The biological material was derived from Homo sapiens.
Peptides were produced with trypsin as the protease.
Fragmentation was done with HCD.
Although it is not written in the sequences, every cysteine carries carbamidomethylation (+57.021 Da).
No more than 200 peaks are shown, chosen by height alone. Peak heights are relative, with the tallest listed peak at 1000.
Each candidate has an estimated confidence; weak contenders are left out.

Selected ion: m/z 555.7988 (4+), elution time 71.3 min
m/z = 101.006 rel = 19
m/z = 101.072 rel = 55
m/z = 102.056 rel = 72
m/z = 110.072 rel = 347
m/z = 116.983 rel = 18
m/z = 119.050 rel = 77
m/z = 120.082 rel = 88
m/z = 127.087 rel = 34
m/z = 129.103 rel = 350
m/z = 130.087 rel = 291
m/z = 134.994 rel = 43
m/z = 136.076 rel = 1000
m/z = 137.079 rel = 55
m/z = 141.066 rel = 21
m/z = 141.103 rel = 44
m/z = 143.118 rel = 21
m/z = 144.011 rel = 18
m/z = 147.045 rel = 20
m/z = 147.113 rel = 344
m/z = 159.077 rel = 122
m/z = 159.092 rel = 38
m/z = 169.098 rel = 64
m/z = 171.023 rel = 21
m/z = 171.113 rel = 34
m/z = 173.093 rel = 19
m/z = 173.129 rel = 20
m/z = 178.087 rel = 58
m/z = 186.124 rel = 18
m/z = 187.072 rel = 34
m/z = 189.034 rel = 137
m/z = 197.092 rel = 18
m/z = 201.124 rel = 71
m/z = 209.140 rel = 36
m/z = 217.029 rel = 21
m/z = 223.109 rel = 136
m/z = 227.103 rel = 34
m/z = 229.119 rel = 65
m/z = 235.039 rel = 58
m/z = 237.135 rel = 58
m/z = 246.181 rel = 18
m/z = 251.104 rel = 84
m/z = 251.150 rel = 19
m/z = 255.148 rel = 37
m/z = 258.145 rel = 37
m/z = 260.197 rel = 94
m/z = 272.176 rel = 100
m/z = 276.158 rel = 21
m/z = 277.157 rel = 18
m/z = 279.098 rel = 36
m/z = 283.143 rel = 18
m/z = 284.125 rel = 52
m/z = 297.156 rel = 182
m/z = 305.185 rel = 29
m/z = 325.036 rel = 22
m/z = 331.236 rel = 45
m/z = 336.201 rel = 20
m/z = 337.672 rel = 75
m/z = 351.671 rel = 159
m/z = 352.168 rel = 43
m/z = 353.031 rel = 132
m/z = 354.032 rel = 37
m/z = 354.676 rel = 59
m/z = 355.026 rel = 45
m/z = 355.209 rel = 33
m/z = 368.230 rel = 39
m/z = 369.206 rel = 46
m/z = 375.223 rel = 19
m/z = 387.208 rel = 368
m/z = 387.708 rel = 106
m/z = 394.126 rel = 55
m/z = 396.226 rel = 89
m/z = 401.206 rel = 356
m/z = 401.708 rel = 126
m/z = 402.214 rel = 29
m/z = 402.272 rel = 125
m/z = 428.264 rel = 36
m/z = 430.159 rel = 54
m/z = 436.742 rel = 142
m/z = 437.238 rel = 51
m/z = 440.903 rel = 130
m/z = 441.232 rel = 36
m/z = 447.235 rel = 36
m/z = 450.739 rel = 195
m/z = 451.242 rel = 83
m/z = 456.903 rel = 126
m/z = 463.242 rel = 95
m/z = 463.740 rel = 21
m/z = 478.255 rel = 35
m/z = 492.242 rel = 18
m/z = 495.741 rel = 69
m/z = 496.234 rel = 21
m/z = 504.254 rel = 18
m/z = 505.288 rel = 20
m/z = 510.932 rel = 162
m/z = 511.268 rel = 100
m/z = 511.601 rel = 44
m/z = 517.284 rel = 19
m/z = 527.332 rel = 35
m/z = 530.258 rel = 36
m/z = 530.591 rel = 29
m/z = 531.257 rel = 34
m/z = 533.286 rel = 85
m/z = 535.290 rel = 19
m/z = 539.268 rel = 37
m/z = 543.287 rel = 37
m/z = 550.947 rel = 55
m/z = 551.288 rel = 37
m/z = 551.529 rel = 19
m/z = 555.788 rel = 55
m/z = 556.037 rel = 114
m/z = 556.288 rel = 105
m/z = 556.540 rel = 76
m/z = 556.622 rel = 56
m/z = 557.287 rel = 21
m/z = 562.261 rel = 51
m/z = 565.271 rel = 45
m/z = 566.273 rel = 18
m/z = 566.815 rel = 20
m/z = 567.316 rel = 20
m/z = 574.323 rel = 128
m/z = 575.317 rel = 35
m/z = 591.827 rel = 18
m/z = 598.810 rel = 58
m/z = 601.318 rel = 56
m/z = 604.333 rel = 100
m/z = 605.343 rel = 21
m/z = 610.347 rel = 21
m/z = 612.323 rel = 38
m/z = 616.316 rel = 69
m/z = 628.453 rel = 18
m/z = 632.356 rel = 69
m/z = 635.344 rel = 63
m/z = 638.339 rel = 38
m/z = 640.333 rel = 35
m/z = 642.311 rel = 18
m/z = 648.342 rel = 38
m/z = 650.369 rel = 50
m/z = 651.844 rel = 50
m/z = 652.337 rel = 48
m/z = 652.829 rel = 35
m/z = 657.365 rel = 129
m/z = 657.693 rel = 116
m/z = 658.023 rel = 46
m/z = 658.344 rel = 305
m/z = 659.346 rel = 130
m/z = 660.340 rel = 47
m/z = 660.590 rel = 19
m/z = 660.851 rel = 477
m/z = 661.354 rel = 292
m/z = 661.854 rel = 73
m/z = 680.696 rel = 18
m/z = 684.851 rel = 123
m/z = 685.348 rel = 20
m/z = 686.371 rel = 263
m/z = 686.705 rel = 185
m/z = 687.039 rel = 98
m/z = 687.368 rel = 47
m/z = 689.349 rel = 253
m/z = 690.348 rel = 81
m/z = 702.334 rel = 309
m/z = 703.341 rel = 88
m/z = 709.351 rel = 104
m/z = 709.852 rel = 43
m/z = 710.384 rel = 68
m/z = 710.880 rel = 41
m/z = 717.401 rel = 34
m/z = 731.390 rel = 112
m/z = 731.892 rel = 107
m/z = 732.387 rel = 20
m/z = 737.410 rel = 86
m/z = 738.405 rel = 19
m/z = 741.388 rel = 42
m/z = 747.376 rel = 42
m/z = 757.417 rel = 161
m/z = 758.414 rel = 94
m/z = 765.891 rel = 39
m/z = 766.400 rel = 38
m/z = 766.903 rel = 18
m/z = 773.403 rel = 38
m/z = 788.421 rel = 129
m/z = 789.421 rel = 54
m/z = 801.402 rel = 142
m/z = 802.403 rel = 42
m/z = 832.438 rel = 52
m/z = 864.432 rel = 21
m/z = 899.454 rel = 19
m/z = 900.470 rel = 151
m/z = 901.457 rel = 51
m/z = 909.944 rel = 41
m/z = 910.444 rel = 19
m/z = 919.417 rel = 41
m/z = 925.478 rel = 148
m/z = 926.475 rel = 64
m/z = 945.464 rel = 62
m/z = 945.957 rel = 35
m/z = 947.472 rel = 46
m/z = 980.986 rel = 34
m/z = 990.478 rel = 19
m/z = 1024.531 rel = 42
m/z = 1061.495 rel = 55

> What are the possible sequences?
YSGTRHVVPAQVHVN[+0.9840]GDAALK
P(correct): 0.99

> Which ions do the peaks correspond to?
y1 (147.11); y2 (260.20); y3 (331.24); y4 (402.27); y6 (574.32); y7 (689.35); y8 (788.42); y9 (925.48); y9 2+ (463.24); y10 (1024.53); y12 2+ (612.32); y13 2+ (660.85); y13 3+ (440.90); y14 2+ (710.38); y19 3+ (657.37); y20 3+ (686.37); b2 (251.10); b5 (565.27); b5 2+ (283.14); b6 (702.33); b6 2+ (351.67); b7 (801.40); b7 2+ (401.21); b8 (900.47); b8 2+ (450.74); b11 2+ (598.81); b12 2+ (648.34); b13 3+ (478.26); b17 2+ (909.94); b18 2+ (945.46); b19 2+ (980.99); y1-H2O (129.10); y1-NH3 (130.09); y13-H2O 2+ (651.84); y13-NH3 2+ (652.34); b14-H2O 2+ (757.42); a2 (223.11); a7 (773.40); int. GT-H2O (141.07); int. PA-CO (141.10); int. GT (159.08); int. PA (169.10); int. DA (187.07); int. HV-CO (209.14); int. HV (237.14); int. PAQ (297.16); int. HVV (336.20); int. VPAQ (396.23); int. PAQVH (533.29); int. PAQVHV (632.36); imm(Q) (101.07); imm(H) (110.07); imm(Y) (136.08); imm(Y) 13C (137.08); b7 2+ 13C (401.71); b8 2+ 13C (451.24); y9 2+ 13C (463.74); b5 13C (566.27); y13 2+ 13C (661.35); y13 2+ 13C2 (661.85); y20 3+ 13C (686.71); y20 3+ 13C2 (687.04); y20 3+ 13C3 (687.37); y7 13C (690.35); b6 13C (703.34); y14 2+ 13C (710.88); y8 13C (789.42); b7 13C (802.40); b17 2+ 13C (910.44); y9 13C (926.48)
Looks chimeric with: YDDLGLEASK, charge 2, m/z 555.77; its peaks: b2 (279.10); y3 (305.19); b3 (394.13); y6 (604.33); y8 (832.44); y9 (947.47)